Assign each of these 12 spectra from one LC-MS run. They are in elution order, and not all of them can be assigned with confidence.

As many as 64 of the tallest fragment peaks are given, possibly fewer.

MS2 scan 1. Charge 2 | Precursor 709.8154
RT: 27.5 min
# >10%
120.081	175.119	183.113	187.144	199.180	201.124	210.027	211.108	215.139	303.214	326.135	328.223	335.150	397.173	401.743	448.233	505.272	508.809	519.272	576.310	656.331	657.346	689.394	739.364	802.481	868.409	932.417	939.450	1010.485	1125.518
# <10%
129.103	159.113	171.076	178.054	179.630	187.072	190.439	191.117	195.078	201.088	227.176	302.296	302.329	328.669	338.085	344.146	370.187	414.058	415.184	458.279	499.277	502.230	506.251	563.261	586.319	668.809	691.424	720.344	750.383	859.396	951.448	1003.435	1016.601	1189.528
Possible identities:
1. EVDAAEM[+15.9949]HAIC[+57.0215]R selected as M+1	0.99
Modified residues: oxidation on M7 and carbamidomethylation on C11
Intensity explained: 37%
Bond coverage: 9 of 11
Observed mass: 1417.616 Da (M+1 peak)
Order taken from the database: E1-V2, E6-M7
Annotated peaks: {"175.12": "y1", "335.15": "y2", "448.23": "y3", "519.27": "y4", "656.33": "y5", "932.42": "y7", "1003.44": "y8", "502.23": "y8^2+", "1189.53": "y10", "344.15": "b3", "415.18": "b4", "739.36": "y6-CH4SO", "868.41": "y7-CH4SO", "939.45": "y8-CH4SO", "1010.49": "y9-CH4SO", "1125.52": "y10-CH4SO", "211.11": "b2-H2O", "326.14": "b3-H2O", "397.17": "b4-H2O", "201.12": "a2"}

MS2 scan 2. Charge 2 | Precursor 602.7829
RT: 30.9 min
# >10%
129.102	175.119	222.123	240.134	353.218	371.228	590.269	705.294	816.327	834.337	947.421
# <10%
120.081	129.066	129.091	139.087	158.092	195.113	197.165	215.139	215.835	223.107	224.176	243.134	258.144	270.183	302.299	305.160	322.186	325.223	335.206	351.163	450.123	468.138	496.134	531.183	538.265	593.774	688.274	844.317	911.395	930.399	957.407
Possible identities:
1. EKIEDNGN[-17.0265]FR	0.35
2. EKIEDN[-17.0265]GNFR	0.35
3. anything else	0.30
Observed mass: 1203.551 Da
Annotated peaks for the leading candidate: {"175.12": "y1", "322.19": "y2", "590.27": "y5", "705.29": "y6", "834.34": "y7", "947.42": "y8", "538.27": "y9^2+", "258.14": "b2", "371.23": "b3", "158.09": "y1-NH3", "305.16": "y2-NH3", "688.27": "y6-NH3", "816.33": "y7-H2O", "930.40": "y8-NH3", "240.13": "b2-H2O", "353.22": "b3-H2O", "593.77": "parent-H2O^2+", "215.14": "IE-CO internal", "243.13": "IE internal", "120.08": "immonium F"}

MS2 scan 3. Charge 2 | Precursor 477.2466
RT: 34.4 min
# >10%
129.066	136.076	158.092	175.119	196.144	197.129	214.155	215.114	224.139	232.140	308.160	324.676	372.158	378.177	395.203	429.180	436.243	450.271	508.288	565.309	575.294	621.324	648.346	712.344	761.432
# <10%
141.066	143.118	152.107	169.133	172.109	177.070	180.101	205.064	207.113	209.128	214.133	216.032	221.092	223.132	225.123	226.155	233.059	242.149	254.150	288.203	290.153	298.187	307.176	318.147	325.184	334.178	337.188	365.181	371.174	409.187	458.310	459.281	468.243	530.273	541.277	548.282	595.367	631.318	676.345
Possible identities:
1. QLM[+15.9949]GLYGR	0.99
Modified residues: oxidation on M3
Mass error: -1.5 ppm
Intensity explained: 64%
Bond coverage: 6 of 7
Observed mass: 952.479 Da
Peptide ends: one end was not made by the enzyme
Order taken from the database: Q1-L2
Annotated peaks: {"175.12": "y1", "232.14": "y2", "395.20": "y3", "508.29": "y4", "565.31": "y5", "712.34": "y6", "242.15": "b2", "158.09": "y1-NH3", "215.11": "y2-NH3", "378.18": "y3-NH3", "548.28": "y5-NH3", "648.35": "y6-CH4SO", "761.43": "y7-CH4SO", "224.14": "b2-H2O", "225.12": "b2-NH3", "325.18": "b3-CH4SO", "371.17": "b3-H2O", "372.16": "b3-NH3", "429.18": "b4-NH3", "541.28": "b5-H2O", "214.16": "a2", "468.24": "parent-H2O^2+", "177.07": "M[+15.9949]G-CO internal", "205.06": "M[+15.9949]G internal", "221.09": "YG internal", "318.15": "LM[+15.9949]G internal", "334.18": "GLY internal", "136.08": "immonium Y"}

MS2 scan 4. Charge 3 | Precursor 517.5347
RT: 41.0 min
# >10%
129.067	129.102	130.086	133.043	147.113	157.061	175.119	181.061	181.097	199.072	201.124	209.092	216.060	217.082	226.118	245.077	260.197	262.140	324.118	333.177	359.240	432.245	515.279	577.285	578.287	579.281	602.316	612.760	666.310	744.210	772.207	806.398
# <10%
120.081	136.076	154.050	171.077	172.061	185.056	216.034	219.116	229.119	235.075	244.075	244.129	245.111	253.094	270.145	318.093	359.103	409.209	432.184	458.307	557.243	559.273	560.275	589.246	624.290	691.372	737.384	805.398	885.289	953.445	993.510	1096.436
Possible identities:
1. DEEC[+57.0215]SELSM[+15.9949]VADK + a sodium ion in place of a proton (+21.982 Da) (site open)	0.90
Observed mass: 1549.582 Da
Annotated peaks: {"147.11": "y1", "262.14": "y2", "333.18": "y3", "432.25": "y4", "579.28": "y5", "666.31": "y6", "589.25": "y10^2+", "245.08": "b2", "772.21": "b6", "885.29": "b7", "129.10": "y1-H2O", "130.09": "y1-NH3", "244.13": "y2-H2O", "245.11": "y2-NH3", "515.28": "y5-CH4SO", "602.32": "y6-CH4SO", "557.24": "y10-CH4SO^2+", "217.08": "a2", "744.21": "a6", "133.04": "immonium C(cam)"}

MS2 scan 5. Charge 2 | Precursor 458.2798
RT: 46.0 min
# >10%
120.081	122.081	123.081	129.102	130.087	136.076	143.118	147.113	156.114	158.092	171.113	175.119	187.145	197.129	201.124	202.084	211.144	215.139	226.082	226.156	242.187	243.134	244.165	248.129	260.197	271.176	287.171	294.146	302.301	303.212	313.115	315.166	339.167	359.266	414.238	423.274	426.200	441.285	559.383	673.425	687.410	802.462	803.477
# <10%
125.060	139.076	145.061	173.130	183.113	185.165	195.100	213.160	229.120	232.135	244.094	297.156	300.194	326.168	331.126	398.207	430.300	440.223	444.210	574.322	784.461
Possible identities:
1. LENSLVLK	0.99
Modified residues: none
Mass error: +1.5 ppm
Intensity explained: 43%
Bond coverage: 7 of 7
Observed mass: 914.545 Da
Peptide ends: one end was not made by the enzyme
Order taken from the database: none
Annotated peaks: {"147.11": "y1", "260.20": "y2", "359.27": "y3", "559.38": "y5", "673.43": "y6", "802.46": "y7", "243.13": "b2", "444.21": "b4", "129.10": "y1-H2O", "130.09": "y1-NH3", "242.19": "y2-H2O", "784.46": "y7-H2O", "339.17": "b3-H2O", "426.20": "b4-H2O", "215.14": "a2", "297.16": "NSL-H2O internal", "300.19": "SLV internal", "313.12": "ENS-H2O internal", "315.17": "NSL internal", "331.13": "ENS internal", "414.24": "NSLV internal"}

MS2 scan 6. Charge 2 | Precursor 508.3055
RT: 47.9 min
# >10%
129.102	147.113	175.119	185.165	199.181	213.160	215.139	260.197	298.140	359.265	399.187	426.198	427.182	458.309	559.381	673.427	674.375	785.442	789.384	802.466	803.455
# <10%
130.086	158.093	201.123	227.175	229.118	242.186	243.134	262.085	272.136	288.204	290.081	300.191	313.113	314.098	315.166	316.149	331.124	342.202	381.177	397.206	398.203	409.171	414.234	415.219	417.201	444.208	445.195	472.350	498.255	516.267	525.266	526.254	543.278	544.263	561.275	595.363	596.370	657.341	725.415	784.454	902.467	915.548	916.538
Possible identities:
1. VLENSLVLK selected as M+1	0.50
2. VLEN[+0.9840]SLVLK	0.35
3. anything else	0.15
Observed mass: 1014.596 Da (M+1 peak)
Annotated peaks for the leading candidate: {"147.11": "y1", "260.20": "y2", "359.27": "y3", "472.35": "y4", "559.38": "y5", "673.43": "y6", "802.47": "y7", "915.55": "y8", "213.16": "b2", "342.20": "b3", "543.28": "b5", "129.10": "y1-H2O", "130.09": "y1-NH3", "242.19": "y2-H2O", "784.45": "y7-H2O", "785.44": "y7-NH3", "525.27": "b5-H2O", "526.25": "b5-NH3", "185.17": "a2", "201.12": "SL internal", "215.14": "LE-CO internal", "243.13": "LE internal", "300.19": "SLV internal", "313.11": "ENS-H2O internal", "315.17": "NSL internal", "331.12": "ENS internal", "414.23": "NSLV internal", "444.21": "LENS internal"}

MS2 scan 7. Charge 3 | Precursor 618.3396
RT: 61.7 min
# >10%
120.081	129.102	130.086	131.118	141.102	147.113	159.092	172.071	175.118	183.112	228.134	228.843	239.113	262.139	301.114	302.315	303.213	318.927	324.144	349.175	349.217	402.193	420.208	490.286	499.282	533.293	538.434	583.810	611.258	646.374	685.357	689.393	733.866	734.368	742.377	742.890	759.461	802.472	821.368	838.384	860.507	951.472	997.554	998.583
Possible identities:
1. QKINGEWHTIILASDK	0.90
Modified residues: none
Mass error: +6.8 ppm
Intensity explained: 72%
Bond coverage: 11 of 15
Observed mass: 1851.997 Da
Peptide ends: one end was not made by the enzyme
Order taken from the database: Q1-I3, G5-W7
Annotated peaks: {"147.11": "y1", "262.14": "y2", "349.18": "y3", "420.21": "y4", "533.29": "y5", "646.37": "y6", "759.46": "y7", "860.51": "y8", "997.55": "y9", "499.28": "y9^2+", "685.36": "y12^2+", "742.38": "y13^2+", "129.10": "y1-H2O", "130.09": "y1-NH3", "402.19": "y4-H2O", "490.29": "y9-H2O^2+", "583.81": "y10-NH3^2+", "733.87": "y13-NH3^2+", "120.08": "b2-H2O^2+", "172.07": "NG internal", "228.13": "IN internal", "239.11": "HT internal", "301.11": "NGE internal", "324.14": "WH internal", "159.09": "immonium W"}

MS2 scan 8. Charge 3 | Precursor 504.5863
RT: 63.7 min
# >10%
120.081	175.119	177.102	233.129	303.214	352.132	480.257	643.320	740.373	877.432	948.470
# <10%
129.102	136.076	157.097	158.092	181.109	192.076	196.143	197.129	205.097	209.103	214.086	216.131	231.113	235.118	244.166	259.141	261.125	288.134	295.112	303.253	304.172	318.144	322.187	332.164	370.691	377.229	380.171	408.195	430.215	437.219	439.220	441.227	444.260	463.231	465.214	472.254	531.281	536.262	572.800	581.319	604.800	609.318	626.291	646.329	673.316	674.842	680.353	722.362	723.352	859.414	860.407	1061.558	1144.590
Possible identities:
1. VGFM[+15.9949]LAHPYGFTR	0.99
Modified residues: oxidation on M4
Mass error: -1.3 ppm
Intensity explained: 77%
Bond coverage: 9 of 12
Observed mass: 1510.737 Da
Peptide ends: one end was not made by the enzyme
Order taken from the database: V1-G2, G10-T12
Annotated peaks: {"175.12": "y1", "480.26": "y4", "643.32": "y5", "740.37": "y6", "370.69": "y6^2+", "877.43": "y7", "439.22": "y7^2+", "948.47": "y8", "1061.56": "y9", "531.28": "y9^2+", "604.80": "y10^2+", "157.10": "b2", "158.09": "y1-NH3", "259.14": "y2-NH3", "463.23": "y4-NH3", "626.29": "y5-NH3", "722.36": "y6-H2O", "723.35": "y6-NH3", "859.41": "y7-H2O", "860.41": "y7-NH3", "430.22": "y7-H2O^2+", "1144.59": "y10-CH4SO", "572.80": "y10-CH4SO^2+", "536.26": "b10-H2O^2+", "129.10": "a2", "177.10": "GF-CO internal", "181.11": "AH-CO internal", "205.10": "GF internal", "209.10": "AH internal", "235.12": "HP internal", "261.13": "M[+15.9949]L internal", "295.11": "FM[+15.9949] internal", "318.14": "PYG internal", "322.19": "LAH internal", "332.16": "M[+15.9949]LA internal", "352.13": "GFM[+15.9949] internal", "408.20": "FM[+15.9949]L internal", "465.21": "GFM[+15.9949]L internal", "120.08": "immonium F", "136.08": "immonium Y"}

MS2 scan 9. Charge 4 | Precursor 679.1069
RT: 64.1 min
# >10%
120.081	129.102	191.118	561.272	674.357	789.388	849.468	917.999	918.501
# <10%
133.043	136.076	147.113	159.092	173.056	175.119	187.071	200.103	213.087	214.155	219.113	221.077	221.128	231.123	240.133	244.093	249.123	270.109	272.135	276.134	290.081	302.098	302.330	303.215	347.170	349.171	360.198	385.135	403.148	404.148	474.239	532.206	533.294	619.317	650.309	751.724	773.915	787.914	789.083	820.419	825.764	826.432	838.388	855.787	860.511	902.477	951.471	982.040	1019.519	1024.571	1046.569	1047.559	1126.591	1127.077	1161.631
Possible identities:
1. FAQLC[+57.0215]EKHGILRENIIDLSNANR selected as M+2	0.99
Modified residues: carbamidomethylation on C5
Intensity explained: 63%
Bond coverage: 14 of 22
Observed mass: 2712.398 Da (M+2 peak)
Order taken from the database: F1-A2, G9-I15, A21-N22
Annotated peaks: {"175.12": "y1", "360.20": "y3", "474.24": "y4", "561.27": "y5", "674.36": "y6", "789.39": "y7", "902.48": "y8", "849.47": "y15^2+", "918.00": "y16^2+", "982.04": "y17^2+", "1046.57": "y18^2+", "1126.59": "y19^2+", "789.08": "y20^3+", "219.11": "b2", "347.17": "b3", "1019.52": "b17^2+", "272.14": "y2-NH3", "191.12": "a2", "200.10": "AQ internal", "244.09": "EN internal", "290.08": "C[+57.0215]E internal", "120.08": "immonium F", "133.04": "immonium C(cam)", "918.50": "y16^2+ M+1"}

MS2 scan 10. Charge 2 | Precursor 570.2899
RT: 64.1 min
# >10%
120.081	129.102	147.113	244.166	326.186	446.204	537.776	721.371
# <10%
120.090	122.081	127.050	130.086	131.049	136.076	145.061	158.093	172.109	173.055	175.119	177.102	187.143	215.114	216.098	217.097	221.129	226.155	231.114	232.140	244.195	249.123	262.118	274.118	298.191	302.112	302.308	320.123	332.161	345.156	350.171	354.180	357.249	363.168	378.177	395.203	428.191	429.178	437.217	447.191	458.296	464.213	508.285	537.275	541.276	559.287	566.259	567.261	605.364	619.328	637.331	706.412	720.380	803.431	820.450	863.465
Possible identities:
1. DGFNTFTIPK	0.99
Modified residues: none
Mass error: -0.6 ppm
Intensity explained: 60%
Bond coverage: 8 of 9
Observed mass: 1138.565 Da
Peptide ends: one end was not made by the enzyme
Order taken from the database: D1-G2
Annotated peaks: {"147.11": "y1", "244.17": "y2", "357.25": "y3", "458.30": "y4", "605.36": "y5", "706.41": "y6", "820.45": "y7", "173.06": "b2", "320.12": "b3", "129.10": "y1-H2O", "130.09": "y1-NH3", "226.16": "y2-H2O", "803.43": "y7-NH3", "302.11": "b3-H2O", "145.06": "a2", "216.10": "NT internal", "221.13": "TF-CO internal", "231.11": "TF-H2O internal", "249.12": "TF internal", "262.12": "FN internal", "332.16": "TFT-H2O internal", "345.16": "FNT-H2O internal", "350.17": "TFT internal", "363.17": "FNT internal", "464.21": "NTFT internal", "120.08": "immonium F"}

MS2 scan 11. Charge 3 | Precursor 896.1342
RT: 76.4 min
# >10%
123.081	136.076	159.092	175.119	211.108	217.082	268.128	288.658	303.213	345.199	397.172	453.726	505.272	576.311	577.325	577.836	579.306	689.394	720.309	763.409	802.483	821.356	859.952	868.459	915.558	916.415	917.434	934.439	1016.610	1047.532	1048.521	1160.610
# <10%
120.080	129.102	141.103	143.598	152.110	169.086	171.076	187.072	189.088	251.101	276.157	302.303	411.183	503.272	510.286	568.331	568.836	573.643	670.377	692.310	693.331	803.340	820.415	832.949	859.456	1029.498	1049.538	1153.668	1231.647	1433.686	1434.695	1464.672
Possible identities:
1. DM[+15.9949]KPVETHN[+0.9840]LHTLHTILSTGSPLK	0.45
2. DM[+15.9949]KPVETHNLHTLHTILSTGSPLK selected as M+1	0.05
3. anything else	0.50
Observed mass: 2685.381 Da
Annotated peaks for the leading candidate: {"689.39": "y7", "345.20": "y7^2+", "802.48": "y8", "915.56": "y9", "1016.61": "y10", "1153.67": "y11", "129.10": "y1-H2O", "568.33": "y11-H2O^2+", "568.84": "y11-NH3^2+"}

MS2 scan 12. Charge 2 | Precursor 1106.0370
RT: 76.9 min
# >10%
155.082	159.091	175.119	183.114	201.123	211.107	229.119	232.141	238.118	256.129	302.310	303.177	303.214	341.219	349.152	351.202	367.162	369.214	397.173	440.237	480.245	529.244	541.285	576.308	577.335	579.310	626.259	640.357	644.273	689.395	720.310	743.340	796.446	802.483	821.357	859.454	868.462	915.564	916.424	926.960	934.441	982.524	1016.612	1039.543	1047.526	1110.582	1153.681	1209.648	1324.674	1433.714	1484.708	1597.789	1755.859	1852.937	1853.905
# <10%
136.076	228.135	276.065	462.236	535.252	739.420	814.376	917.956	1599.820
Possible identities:
1. EVEPGTLC[+57.0215]DVAGWGVVTHAGR selected as M+1	0.99
Modified residues: carbamidomethylation on C8
Intensity explained: 60%
Bond coverage: 18 of 20
Observed mass: 2210.059 Da (M+1 peak)
Order taken from the database: E1-V2, G5-T6
Annotated peaks: {"175.12": "y1", "232.14": "y2", "303.18": "y3", "440.24": "y4", "541.29": "y5", "640.36": "y6", "739.42": "y7", "796.45": "y8", "982.52": "y9", "1039.54": "y10", "1110.58": "y11", "1209.65": "y12", "1324.67": "y13", "1484.71": "y14", "1597.79": "y15", "1755.86": "y17", "926.96": "y18^2+", "229.12": "b2", "917.96": "y18-H2O^2+", "211.11": "b2-H2O", "201.12": "a2", "155.08": "PG internal", "228.14": "VAG internal", "238.12": "PGT-H2O internal", "256.13": "PGT internal", "276.07": "C[+57.0215]D internal", "369.21": "PGTL internal", "529.24": "PGTLC[+57.0215] internal", "644.27": "PGTLC[+57.0215]D internal", "159.09": "immonium W"}

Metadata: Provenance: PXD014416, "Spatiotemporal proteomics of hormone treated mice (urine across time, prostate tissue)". The biological source of the sample is Mus musculus. Proteins were cut into peptides with trypsin. Measured on Q Exactive (HCD).